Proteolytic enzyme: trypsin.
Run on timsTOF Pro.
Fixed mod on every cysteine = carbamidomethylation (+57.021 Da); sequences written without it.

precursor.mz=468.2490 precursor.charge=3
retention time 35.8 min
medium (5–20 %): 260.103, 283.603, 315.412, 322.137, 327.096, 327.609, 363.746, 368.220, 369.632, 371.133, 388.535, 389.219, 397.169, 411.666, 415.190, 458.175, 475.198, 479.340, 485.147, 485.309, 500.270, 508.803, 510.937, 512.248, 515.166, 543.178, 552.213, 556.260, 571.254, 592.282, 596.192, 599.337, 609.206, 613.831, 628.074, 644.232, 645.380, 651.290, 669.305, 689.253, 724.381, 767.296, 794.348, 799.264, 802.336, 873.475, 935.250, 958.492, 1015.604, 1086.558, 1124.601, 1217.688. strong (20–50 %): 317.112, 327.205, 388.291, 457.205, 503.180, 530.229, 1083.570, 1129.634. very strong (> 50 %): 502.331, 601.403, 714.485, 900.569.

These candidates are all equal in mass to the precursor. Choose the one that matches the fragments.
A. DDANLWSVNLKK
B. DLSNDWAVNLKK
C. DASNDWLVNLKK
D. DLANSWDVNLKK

Chosen: C (DASNDWLVNLKK). The b and y ions that match come to 4 for A, 4 for B, 10 for C and 4 for D.

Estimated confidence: 99%
Fragment ions: 327.205 int. LVN, 388.291 y3, 485.309 y4-NH3, 502.331 y4, 503.180 b5, 601.403 y5, 689.253 b6, 714.485 y6, 802.336 b7, 900.569 y7, 1015.604 y8, 1129.634 y9